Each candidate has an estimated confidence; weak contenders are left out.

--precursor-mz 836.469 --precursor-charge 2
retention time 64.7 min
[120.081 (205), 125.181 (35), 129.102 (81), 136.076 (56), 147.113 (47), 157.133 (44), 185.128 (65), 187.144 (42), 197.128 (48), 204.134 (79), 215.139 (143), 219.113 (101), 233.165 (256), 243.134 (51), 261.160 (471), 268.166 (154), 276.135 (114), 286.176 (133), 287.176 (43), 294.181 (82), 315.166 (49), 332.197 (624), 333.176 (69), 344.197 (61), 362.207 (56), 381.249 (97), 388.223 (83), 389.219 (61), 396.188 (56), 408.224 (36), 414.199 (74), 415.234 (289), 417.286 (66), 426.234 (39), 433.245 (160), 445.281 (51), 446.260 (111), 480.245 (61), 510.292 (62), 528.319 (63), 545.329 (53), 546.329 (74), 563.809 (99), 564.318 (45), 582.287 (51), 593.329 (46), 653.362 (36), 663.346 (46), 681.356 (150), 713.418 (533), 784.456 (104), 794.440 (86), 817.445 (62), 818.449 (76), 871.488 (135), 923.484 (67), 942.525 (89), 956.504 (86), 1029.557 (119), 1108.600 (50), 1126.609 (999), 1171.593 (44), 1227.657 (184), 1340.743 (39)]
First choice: IFALTPSASAPAVIEGK (secure, 99%)
Modified residues: none
Monoisotopic mass: 1670.9243 Da
Cleavages seen: 14 of 16
Measured neutral mass: 1670.923 Da
Residues the ladder does not order: I1-F2, P11-A12
Matched peaks: F immonium 120.081, y1-H2O 129.102, y1 147.113, int. AL-CO 157.133, int. AL 185.128, int. LT-CO 187.144, int. LT-H2O 197.128, y2 204.134, int. LT 215.139, int. FA 219.113, a2 233.165, int. IE 243.134, b2 261.160, int. PAV 268.166, int. ALT 286.176, y3-H2O 315.166, b3 332.197, y3 333.176, int. PAVI 381.249, int. PSASA 414.199, a4 417.286, int. FALT 433.245, b4 445.281, y4 446.260, int. PAVIE 510.292, b5-H2O 528.319, y5 545.329, b5 546.329, y12²⁺ 563.809, y7 713.418, y8 784.456, y9 871.488, y10 942.525, y11 1029.557, y12-H2O 1108.600, y12 1126.609, y13 1227.657, y14 1340.743

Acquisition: The proteins were cleaved with trypsin. Peptides were fragmented with HCD and the spectra were recorded on Orbitrap Exploris 480.